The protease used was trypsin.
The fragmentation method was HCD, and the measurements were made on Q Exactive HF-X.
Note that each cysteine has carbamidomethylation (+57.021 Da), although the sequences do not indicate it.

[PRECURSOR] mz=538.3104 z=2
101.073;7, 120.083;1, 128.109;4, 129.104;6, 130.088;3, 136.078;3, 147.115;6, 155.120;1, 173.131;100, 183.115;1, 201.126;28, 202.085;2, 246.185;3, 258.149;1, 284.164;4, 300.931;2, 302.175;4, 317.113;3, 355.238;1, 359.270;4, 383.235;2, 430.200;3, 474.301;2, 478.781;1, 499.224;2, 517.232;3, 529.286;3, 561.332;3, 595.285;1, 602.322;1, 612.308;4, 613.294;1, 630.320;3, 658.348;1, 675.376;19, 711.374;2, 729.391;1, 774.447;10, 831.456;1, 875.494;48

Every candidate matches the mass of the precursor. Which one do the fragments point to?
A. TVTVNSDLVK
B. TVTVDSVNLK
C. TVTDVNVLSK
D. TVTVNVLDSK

The answer is A.

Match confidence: very strong, 99%
Annotation: y_1-H2O 129.104; y_1-NH3 130.088; y_1 147.115; a_2 173.131; b_2-H2O 183.115; b_2 201.126; int(NS) 202.085; y_2 246.185; b_3-H2O 284.164; b_3 302.175; int(NSD) 317.113; y_3 359.270; b_4-H2O 383.235; int(NSDL) 430.200; y_4 474.301; y_9-H2O 2+ 478.781; y_5 561.332; b_6 602.322; y_6-NH3 658.348; y_6 675.376; y_7 774.447; y_8 875.494